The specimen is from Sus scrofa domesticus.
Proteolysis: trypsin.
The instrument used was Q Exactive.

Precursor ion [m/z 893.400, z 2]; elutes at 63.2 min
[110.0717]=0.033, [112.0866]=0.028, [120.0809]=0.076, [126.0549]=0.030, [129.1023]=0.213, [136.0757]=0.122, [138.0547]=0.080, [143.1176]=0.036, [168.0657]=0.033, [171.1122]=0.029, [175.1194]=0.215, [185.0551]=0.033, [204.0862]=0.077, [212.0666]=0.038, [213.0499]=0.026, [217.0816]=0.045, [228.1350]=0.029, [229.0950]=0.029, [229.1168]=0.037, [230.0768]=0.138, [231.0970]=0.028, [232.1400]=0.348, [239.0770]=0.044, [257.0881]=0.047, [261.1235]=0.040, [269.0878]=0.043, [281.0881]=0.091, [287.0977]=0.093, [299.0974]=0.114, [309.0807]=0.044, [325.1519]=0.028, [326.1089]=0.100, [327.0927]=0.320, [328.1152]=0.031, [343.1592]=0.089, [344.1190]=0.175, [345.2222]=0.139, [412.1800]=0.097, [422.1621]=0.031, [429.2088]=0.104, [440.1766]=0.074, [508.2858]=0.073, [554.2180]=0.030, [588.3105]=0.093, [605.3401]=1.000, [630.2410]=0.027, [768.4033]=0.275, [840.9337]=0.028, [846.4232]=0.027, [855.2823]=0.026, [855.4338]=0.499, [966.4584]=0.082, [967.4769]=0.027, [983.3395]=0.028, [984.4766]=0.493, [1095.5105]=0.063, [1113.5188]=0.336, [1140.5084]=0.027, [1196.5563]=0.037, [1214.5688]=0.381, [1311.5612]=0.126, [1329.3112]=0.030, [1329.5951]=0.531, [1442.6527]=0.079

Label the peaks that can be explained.
112.0866 Imm-R-NH3, 136.0757 Imm-Y, 143.1176 int. GL-CO, 171.1122 int. GL, 175.1194 y1, 212.0666 b2-H2O, 213.0499 b2-NH3, 217.0816 int. DT, 228.1350 int. GGL, 229.0950 int. NGG, 229.1168 int. LD, 230.0768 b2, 231.0970 int. TE, 232.1400 y2, 261.1235 int. YP, 269.0878 b3-H2O, 287.0977 b3, 326.1089 b4-H2O, 327.0927 b4-NH3, 343.1592 int. GGLD, 344.1190 b4, 345.2222 y3, 440.1766 b5-NH3, 508.2858 y4, 554.2180 b6-H2O, 588.3105 y5-NH3, 605.3401 y5, 768.4033 y6, 855.4338 y7, 966.4584 y8-H2O, 984.4766 y8, 1095.5105 y9-H2O, 1113.5188 y9, 1196.5563 y10-H2O, 1214.5688 y10, 1329.5951 y11

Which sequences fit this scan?
DNGGLDTEESYPYLGR (0.99)

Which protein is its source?
Procathepsin L (CTSL, Q28944), residues 192 to 207; it is shared, with other genes numbering 3.